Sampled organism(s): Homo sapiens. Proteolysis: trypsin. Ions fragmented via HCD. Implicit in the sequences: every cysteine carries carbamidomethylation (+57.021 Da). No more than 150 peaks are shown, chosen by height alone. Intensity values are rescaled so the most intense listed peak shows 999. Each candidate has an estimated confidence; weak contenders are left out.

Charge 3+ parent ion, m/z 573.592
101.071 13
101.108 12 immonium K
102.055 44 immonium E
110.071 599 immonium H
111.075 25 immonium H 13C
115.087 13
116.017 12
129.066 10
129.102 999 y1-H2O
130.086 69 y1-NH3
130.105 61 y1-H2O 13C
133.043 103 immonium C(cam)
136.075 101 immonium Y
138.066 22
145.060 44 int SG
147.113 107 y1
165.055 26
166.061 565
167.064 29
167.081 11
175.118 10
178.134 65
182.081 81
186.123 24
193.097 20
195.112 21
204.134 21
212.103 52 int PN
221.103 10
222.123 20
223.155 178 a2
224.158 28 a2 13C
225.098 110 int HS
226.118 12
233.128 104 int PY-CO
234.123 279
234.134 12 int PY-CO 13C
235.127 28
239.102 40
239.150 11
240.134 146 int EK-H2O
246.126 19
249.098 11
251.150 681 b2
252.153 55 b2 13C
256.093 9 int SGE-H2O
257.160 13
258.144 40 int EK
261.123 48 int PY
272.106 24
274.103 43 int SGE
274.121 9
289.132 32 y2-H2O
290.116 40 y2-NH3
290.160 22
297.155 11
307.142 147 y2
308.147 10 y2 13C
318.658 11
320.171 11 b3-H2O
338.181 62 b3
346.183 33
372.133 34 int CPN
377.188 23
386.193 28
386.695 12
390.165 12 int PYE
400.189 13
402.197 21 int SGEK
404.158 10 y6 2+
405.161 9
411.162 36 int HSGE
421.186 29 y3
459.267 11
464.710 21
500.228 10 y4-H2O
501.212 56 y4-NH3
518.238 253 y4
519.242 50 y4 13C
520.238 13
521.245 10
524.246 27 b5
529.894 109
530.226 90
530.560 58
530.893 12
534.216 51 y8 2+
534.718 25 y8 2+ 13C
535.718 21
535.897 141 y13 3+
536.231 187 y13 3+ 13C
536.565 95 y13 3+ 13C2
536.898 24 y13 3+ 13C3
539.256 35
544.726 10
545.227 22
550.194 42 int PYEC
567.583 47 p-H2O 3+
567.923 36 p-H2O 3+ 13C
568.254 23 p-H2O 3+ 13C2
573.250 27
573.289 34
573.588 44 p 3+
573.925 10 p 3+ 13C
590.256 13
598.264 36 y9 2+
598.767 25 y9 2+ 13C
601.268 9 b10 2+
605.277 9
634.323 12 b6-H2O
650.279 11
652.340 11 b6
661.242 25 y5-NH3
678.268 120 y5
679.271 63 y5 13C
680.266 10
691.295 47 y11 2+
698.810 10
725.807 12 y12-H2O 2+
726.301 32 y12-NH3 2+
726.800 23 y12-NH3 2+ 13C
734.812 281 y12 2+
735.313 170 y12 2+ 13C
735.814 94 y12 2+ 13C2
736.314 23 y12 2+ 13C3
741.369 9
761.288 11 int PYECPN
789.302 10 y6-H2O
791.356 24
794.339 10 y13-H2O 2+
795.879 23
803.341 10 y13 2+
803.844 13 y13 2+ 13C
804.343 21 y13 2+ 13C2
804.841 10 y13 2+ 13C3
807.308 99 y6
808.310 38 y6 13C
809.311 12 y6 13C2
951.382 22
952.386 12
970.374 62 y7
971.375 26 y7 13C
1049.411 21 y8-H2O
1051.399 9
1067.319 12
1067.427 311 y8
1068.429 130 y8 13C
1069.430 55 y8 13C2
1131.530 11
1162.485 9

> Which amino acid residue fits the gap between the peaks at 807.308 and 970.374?
That is a gap of 163.066, so it matches tyrosine (Y) (residue mass 163.063).

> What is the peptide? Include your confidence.
IHSGEKPYECPNCK (99%)